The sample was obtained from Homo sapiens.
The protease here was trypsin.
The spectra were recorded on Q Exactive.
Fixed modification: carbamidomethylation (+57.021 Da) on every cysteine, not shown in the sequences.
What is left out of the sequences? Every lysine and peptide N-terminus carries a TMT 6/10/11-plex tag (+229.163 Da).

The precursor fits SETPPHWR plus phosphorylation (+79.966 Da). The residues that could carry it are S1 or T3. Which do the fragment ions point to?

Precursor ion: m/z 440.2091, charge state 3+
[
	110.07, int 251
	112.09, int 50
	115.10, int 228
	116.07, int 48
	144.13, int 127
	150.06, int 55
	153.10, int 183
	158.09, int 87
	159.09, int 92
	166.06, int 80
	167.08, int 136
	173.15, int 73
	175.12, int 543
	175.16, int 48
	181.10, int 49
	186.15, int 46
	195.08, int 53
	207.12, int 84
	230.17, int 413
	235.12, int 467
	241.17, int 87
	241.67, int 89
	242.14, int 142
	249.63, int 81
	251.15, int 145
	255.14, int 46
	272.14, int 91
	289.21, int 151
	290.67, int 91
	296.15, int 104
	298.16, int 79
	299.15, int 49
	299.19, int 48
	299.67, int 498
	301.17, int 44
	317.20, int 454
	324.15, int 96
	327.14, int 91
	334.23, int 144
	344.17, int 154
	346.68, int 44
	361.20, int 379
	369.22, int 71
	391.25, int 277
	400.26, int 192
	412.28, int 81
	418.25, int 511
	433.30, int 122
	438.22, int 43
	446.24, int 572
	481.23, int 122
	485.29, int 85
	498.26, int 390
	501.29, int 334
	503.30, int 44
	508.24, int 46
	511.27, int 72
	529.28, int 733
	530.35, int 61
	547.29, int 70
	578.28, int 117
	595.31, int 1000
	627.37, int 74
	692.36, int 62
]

Result: site T3, SET[+79.9663]PPHWR. Localization to T3 is in line with b1 at 317.20 and b2 at 446.24; localization to S1 is not.

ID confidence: very strong
Annotation: 175.12 [y1 +R], 361.20 [y2 +W], 498.26 [y3 +H], 249.63 [y3 2+], 595.31 [y4 +P], 298.16 [y4 2+], 692.36 [y5 +P], 346.68 [y5 2+], 317.20 [b1 +S], 446.24 [b2 +E], 158.09 [y1-NH3], 344.17 [y2-NH3], 481.23 [y3-NH3], 578.28 [y4-NH3], 529.28 [b3-H3PO4], 289.21 [a1], 418.25 [a2], 207.12 [internal-PH-CO], 235.12 [internal-PH], 296.15 [internal-HW-CO], 324.15 [internal-HW], 110.07 [imm(H)], 112.09 [imm(R-NH3)], 159.09 [imm(W)], 230.17 [cleaved tag]